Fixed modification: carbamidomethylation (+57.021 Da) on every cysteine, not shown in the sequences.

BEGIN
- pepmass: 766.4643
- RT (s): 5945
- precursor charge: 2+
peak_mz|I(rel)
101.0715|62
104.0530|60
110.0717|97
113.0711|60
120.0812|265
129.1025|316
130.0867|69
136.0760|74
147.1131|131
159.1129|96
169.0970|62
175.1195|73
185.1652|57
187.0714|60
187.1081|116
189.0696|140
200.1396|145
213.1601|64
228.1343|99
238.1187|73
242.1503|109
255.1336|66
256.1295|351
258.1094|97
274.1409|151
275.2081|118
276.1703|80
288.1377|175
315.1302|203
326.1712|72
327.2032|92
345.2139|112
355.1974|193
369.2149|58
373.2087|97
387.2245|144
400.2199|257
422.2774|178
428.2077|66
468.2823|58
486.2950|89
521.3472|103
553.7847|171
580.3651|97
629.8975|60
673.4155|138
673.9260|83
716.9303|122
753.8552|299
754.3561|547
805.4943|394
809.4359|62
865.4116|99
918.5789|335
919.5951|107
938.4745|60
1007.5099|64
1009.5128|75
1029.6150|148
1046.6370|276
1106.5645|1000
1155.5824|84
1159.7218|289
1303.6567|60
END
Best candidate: VSSVLQLGNIVFKK (confident, 99%)
Modified residues: none | Formula: C71H122N18O19 | Error: +0.4 ppm | Bonds covered: 11 of 13 | Protein's organism: Mus musculus | Order taken from the database: G8-I10
Matched peaks: 805.4943 (y7); 256.1295 (b3-H2O); 918.5789 (y8); 129.1025 (y1-H2O); 1159.7218 (y10); 1046.6370 (y9); 120.0812 (immonium F); 355.1974 (b4-H2O); 422.2774 (y3); 274.1409 (b3); 1029.6150 (y9-NH3); 200.1396 (internal-NI-CO); 387.2245 (internal-SSVL); 673.4155 (y12 2+); 147.1131 (y1); 716.9303 (y13 2+); 275.2081 (y2); 187.1081 (b2); 345.2139 (a4); 242.1503 (internal-LQ); 521.3472 (y4); 228.1343 (internal-NI); 580.3651 (y10 2+); 373.2087 (b4); 159.1129 (a2); 327.2032 (internal-NIV); 486.2950 (b5); 276.1703 (internal-FK); 130.0867 (y1-NH3); 213.1601 (internal-VL); 101.0715 (immonium Q); 169.0970 (b2-H2O); 629.8975 (y11 2+); 468.2823 (b5-H2O); 185.1652 (internal-VL-CO)

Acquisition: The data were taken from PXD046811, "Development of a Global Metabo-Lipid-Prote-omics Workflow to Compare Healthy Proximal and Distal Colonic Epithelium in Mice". Sample species: Mus musculus. Experimental condition: genotype: wild type; health: healthy. Proteolysis was carried out with trypsin. Fragmentation by HCD; spectra measured on Q Exactive HF-X.